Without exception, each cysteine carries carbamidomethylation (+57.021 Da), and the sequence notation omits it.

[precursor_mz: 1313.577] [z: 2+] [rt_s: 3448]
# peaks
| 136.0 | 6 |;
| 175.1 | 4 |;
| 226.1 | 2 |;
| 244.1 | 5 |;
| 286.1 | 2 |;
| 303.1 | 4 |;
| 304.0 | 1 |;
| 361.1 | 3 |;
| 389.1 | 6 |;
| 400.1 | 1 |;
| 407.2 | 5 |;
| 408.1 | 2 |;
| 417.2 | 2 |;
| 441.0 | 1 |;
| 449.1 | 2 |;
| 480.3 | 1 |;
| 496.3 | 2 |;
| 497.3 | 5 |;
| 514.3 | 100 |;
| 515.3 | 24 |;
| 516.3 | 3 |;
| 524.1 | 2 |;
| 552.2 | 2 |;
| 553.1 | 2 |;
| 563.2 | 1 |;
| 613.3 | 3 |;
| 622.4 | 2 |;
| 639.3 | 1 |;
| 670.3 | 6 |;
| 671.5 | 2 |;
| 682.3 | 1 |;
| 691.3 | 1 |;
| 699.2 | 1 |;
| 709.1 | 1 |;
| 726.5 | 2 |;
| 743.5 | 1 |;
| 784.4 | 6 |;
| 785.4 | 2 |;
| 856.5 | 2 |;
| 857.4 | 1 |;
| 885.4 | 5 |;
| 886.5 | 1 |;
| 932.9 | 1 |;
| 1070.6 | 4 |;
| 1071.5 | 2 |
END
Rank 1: ENYYSSFTSAQDYGQTNGVPNQR
Match confidence: near certain, 99%
Mods: none
Share of listed intensity explained: 83%
Precursor neutral mass: 2625.139 Da
Order not shown by the fragments: E1-N2, Y4-Y13, G14-Q15
Ions assigned: 136.0 Imm-Y, 175.1 y1, 226.1 b2-H2O, 244.1 b2, 303.1 y2, 389.1 b3-H2O, 407.2 b3, 417.2 y3, 497.3 y4-NH3, 514.3 y4, 515.3 y4+i, 613.3 y5, 670.3 y6, 671.5 y6+i, 784.4 y7, 785.4 y7+i, 885.4 y8, 886.5 y8+i, 1070.6 y10, 1071.5 y10+i

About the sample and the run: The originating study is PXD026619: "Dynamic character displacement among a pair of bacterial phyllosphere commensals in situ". The study covers Rhizobium sp. Leaf68 and Sphingomonas sp. Leaf257. The proteins had been digested by trypsin. Fragmentation by HCD; spectra measured on Orbitrap Fusion. Fragment tolerance: 0.5 m/z.